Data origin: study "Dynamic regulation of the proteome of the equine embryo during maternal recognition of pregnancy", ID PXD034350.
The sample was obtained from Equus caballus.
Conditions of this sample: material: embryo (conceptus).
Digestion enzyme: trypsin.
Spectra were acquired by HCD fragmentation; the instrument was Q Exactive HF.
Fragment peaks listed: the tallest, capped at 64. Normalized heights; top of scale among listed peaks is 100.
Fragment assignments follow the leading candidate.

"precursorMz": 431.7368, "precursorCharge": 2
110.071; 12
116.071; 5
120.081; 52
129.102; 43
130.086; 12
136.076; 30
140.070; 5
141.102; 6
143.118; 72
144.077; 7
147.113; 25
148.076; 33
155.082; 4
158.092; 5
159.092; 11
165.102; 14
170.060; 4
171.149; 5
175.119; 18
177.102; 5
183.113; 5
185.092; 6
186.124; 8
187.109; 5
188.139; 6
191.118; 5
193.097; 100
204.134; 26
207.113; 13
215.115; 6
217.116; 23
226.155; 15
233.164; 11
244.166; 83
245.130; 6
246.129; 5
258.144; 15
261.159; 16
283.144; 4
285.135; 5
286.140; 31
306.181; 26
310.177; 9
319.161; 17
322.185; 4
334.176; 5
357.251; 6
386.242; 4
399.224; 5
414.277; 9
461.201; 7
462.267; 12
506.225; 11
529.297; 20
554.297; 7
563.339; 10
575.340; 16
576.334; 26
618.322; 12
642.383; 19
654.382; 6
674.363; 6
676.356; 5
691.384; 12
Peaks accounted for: 147.113 is y1; 244.166 is y2; 357.251 is y3; 529.297 is y5; 334.176 is b2; 506.225 is b4; 129.102 is y1-18; 130.086 is y1-17; 226.155 is y2-18; 143.118 is a1; 306.181 is a2; 286.140 is GDI internal; 136.076 is immonium Y
Sequences that fit:
- [Carbamidomethyl]-LYGDIPK [0.15]
- [Carbamidomethyl]-LYGDLPK [0.15]
The sequence fits with Ile and with Leu.